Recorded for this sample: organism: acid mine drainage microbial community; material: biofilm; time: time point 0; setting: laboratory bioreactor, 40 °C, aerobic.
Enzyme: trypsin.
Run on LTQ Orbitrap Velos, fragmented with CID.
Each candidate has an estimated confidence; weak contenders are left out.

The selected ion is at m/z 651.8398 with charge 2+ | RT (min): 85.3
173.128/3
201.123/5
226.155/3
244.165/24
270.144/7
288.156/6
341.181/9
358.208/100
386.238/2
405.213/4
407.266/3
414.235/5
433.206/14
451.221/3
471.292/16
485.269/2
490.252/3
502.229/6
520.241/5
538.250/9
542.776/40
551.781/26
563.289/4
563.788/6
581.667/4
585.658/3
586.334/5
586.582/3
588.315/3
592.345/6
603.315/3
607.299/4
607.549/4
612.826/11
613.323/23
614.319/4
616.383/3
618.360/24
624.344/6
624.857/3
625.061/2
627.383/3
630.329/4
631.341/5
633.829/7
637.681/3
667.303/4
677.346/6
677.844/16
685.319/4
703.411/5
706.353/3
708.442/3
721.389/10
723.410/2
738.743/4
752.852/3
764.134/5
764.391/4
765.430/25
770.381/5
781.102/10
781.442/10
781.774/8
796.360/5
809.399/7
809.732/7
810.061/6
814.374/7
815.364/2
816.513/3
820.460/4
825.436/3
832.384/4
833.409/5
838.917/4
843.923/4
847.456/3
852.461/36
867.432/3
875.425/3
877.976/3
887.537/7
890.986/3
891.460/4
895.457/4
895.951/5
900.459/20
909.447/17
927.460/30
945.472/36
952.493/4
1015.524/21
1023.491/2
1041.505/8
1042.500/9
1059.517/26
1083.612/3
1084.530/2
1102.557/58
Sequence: SLSYSFFLNPK, probability 0.99
Theoretical neutral mass: 1301.6656 Da
Mass error: -0.4 ppm
Matched intensity: 60%
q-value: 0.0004
Order not shown by the fragments: S1-L2, P10-K11
Interpreted peaks: 244.17 is y_2 | 358.21 is y_3 | 471.29 is y_4 | 618.36 is y_5 | 765.43 is y_6 | 852.46 is y_7 | 1015.52 is y_8 | 1102.56 is y_9 | 551.78 is y_9++ | 201.12 is b_2 | 288.16 is b_3 | 451.22 is b_4 | 538.25 is b_5 | 685.32 is b_6 | 832.38 is b_7 | 945.47 is b_8 | 1059.52 is b_9 | 226.16 is y_2-H2O | 341.18 is y_3-NH3 | 542.78 is y_9-H2O++ | 270.14 is b_3-H2O | 433.21 is b_4-H2O | 520.24 is b_5-H2O | 667.30 is b_6-H2O | 814.37 is b_7-H2O | 927.46 is b_8-H2O | 1041.51 is b_9-H2O | 173.13 is a_2 | 1042.50 is b_9-H2O iso1